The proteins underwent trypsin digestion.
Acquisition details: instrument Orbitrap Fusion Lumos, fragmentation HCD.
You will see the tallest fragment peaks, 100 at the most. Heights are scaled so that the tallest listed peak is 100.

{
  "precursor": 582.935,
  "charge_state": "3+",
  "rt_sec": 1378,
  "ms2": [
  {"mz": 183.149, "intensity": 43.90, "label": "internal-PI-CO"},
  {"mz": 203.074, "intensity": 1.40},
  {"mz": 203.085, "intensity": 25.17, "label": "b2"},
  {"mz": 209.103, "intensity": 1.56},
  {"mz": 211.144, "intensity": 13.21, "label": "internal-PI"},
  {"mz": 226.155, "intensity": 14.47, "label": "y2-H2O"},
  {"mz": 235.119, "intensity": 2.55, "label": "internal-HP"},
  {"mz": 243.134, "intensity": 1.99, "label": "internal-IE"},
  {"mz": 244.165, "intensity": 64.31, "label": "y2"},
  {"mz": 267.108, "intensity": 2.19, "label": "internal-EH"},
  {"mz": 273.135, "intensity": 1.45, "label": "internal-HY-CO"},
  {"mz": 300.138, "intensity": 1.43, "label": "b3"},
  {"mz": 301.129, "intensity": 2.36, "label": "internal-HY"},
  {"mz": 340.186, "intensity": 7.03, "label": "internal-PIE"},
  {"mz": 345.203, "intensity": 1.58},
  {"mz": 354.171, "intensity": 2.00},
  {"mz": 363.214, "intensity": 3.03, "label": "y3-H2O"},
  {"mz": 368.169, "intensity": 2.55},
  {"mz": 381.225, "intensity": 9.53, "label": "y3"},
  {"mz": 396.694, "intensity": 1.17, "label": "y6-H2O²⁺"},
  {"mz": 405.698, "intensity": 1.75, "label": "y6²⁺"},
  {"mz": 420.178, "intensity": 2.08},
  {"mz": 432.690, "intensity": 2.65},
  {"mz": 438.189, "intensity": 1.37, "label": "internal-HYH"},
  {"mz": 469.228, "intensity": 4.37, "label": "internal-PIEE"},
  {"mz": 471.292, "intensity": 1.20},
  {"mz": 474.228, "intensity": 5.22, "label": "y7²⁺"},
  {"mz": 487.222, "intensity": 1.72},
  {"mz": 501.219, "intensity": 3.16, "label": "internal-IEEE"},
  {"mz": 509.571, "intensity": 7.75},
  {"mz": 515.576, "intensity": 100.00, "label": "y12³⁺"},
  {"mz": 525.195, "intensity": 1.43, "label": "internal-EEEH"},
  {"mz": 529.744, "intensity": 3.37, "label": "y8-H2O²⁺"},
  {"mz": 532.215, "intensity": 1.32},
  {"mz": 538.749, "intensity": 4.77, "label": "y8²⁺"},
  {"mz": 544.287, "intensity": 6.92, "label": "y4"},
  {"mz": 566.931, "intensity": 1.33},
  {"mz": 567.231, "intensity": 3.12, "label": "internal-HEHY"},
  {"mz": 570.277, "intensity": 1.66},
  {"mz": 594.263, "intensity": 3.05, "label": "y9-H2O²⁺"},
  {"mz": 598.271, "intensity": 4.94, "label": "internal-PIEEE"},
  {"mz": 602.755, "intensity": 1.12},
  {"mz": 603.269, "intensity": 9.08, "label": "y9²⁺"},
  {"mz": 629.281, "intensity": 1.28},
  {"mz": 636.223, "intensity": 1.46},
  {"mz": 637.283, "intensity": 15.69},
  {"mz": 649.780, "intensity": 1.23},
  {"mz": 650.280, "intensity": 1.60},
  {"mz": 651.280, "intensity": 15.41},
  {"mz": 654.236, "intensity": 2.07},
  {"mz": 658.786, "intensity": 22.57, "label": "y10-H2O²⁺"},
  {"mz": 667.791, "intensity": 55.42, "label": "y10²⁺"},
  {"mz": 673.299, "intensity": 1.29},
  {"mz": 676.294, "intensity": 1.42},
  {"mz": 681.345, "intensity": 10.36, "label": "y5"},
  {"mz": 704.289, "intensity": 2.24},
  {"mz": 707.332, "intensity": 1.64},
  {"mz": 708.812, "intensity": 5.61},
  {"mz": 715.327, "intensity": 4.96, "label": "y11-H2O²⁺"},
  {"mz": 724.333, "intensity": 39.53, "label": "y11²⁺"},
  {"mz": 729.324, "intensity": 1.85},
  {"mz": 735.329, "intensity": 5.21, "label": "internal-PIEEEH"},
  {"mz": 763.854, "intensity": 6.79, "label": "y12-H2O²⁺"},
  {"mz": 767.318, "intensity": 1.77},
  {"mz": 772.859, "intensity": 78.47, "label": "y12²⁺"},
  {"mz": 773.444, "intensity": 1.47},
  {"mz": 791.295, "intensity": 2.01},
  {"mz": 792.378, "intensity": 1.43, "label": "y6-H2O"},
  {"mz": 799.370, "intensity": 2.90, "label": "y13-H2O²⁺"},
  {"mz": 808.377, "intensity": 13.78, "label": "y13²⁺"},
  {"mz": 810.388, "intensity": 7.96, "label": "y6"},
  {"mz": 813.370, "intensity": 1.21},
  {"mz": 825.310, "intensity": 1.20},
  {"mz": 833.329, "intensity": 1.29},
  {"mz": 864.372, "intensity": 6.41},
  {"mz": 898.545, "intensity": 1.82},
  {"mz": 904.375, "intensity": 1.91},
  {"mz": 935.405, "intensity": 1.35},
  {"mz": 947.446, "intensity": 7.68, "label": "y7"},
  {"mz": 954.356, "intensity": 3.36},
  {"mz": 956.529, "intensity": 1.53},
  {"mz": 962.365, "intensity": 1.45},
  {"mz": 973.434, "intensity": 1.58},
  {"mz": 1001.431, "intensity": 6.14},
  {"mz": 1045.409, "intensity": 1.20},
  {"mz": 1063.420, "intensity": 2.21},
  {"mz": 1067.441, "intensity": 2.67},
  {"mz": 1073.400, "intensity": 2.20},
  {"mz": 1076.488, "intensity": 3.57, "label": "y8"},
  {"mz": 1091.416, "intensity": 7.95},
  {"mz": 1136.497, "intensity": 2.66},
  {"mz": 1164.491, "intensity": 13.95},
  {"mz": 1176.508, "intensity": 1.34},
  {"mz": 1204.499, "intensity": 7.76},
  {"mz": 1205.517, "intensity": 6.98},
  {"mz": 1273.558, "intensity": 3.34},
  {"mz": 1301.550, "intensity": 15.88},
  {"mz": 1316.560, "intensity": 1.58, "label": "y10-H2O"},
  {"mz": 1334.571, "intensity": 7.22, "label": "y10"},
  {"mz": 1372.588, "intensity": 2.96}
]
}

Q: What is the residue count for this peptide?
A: Residue count: 14.

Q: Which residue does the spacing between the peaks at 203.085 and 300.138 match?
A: With a residue mass of 97.053, proline (P) matches the gap of 97.053.

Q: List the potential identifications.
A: MAPIEEEHEHYHPK, probability 99%